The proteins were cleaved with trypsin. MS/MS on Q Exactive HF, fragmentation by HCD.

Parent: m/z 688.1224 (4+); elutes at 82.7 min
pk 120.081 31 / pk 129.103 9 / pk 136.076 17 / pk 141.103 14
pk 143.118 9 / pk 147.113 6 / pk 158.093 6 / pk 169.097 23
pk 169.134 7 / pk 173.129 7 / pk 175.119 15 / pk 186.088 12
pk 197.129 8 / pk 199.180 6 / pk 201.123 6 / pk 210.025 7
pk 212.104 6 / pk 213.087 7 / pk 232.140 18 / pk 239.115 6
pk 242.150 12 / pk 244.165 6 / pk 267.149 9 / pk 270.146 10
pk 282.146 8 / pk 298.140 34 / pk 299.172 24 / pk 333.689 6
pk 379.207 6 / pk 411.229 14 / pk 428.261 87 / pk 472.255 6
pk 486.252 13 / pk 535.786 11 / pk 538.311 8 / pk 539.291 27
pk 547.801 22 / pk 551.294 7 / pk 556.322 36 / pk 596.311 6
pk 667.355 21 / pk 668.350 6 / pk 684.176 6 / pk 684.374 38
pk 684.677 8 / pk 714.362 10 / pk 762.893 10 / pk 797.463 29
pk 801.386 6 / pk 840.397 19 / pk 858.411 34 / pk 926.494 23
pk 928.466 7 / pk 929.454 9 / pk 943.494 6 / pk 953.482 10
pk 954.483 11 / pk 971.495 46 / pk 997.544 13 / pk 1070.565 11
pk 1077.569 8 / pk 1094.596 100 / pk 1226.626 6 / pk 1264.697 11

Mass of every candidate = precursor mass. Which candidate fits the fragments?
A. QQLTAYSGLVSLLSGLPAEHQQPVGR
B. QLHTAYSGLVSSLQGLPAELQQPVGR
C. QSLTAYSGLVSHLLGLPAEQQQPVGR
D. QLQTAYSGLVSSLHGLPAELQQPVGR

Option B. Matching b and y ions: 6 for A, 20 for B, 5 for C and 12 for D.

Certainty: very high, 98%
Identified fragments: 136.076 is Imm-Y, 141.103 is internal PA-CO, 158.093 is y1-NH3+, 169.097 is internal PA, 169.134 is internal PV-CO, 173.129 is internal SL-CO, 175.119 is y1+, 186.088 is internal QG, 197.129 is internal PV, 201.123 is internal SL, 232.140 is y2+, 239.115 is internal HT, 242.150 is b2+, 267.149 is b5-H2O++, 298.140 is internal PAE, 299.172 is internal LQG, 379.207 is b3+, 428.261 is y4+, 486.252 is b9++, 535.786 is b10++, 539.291 is y5-NH3+, 547.801 is y10++, 551.294 is b5+, 556.322 is y5+, 667.355 is y6-NH3+, 684.374 is y6+, 714.362 is b6+, 762.893 is b15-H2O++, 797.463 is y7+, 801.386 is b7+, 840.397 is b8-H2O+, 858.411 is b8+, 943.494 is a9+, 953.482 is b9-H2O+, 954.483 is b9-H2O+ iso1, 971.495 is b9+, 997.544 is y9+, 1070.565 is b10+, 1077.569 is y10-NH3+, 1094.596 is y10+, 1226.626 is b12-H2O+, 1264.697 is y12+